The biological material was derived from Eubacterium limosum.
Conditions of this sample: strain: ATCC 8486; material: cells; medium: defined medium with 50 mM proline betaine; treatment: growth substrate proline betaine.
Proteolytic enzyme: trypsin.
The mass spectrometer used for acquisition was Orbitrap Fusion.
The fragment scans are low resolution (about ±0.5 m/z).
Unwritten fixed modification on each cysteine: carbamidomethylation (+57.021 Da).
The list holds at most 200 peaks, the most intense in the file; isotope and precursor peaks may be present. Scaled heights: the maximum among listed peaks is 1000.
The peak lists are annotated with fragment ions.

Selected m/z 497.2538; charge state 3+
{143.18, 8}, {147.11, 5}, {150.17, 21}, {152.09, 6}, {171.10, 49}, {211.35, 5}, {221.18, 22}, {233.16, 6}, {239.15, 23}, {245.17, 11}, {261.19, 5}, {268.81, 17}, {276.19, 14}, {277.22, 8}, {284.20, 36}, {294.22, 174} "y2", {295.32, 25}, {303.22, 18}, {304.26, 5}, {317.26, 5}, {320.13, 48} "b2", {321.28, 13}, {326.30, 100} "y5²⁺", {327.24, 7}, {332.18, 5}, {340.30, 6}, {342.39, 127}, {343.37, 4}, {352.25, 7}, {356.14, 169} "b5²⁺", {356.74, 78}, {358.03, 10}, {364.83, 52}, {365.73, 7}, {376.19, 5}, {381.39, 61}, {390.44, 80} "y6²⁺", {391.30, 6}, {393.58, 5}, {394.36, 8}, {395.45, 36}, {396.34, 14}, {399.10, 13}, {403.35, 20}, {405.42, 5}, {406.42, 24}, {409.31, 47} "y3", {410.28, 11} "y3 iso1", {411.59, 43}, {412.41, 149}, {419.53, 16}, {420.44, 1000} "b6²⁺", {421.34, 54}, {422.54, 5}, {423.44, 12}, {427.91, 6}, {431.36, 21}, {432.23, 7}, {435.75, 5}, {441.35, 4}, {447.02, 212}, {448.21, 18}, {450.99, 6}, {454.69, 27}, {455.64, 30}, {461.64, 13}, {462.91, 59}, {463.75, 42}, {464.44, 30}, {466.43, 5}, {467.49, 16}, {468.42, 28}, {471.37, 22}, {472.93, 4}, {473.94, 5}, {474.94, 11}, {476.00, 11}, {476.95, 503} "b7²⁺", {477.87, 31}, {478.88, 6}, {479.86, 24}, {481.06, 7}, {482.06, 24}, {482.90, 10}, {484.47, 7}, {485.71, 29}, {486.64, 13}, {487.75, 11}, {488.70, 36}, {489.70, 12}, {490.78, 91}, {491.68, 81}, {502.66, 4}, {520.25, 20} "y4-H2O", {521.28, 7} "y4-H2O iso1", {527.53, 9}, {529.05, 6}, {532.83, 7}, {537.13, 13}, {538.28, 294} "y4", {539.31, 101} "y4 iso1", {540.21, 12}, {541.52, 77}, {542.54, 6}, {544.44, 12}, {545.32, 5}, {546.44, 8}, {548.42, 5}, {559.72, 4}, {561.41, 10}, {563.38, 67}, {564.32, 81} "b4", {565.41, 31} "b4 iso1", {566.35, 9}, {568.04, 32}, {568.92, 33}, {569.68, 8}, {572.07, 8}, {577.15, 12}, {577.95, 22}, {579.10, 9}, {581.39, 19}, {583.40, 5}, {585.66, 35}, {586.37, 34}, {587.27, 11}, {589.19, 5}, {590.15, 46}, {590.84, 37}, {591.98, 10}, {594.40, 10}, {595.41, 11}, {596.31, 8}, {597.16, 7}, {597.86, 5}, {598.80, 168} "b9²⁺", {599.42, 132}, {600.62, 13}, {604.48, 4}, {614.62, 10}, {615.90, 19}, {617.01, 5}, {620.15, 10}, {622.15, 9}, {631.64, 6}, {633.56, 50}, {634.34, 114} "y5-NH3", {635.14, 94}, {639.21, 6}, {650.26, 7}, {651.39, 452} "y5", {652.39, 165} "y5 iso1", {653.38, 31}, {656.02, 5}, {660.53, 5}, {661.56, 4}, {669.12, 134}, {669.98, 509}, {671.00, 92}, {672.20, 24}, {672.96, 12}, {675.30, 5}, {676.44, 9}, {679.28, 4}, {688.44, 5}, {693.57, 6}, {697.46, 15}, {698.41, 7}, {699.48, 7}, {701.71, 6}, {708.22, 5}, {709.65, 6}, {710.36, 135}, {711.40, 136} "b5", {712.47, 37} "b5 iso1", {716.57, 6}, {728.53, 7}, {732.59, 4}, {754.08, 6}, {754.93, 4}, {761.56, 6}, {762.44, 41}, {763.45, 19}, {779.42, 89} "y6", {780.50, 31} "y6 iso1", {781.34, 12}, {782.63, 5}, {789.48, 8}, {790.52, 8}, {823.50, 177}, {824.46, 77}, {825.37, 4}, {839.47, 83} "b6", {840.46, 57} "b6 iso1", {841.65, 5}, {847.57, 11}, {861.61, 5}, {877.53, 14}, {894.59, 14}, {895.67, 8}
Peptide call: YRPFFQIEDFK (99%)
Molecular formula: C73H100N16O18; Monoisotopic mass: 1488.7402 Da; Share of listed intensity explained: 47%; Bonds covered: 7 of 10; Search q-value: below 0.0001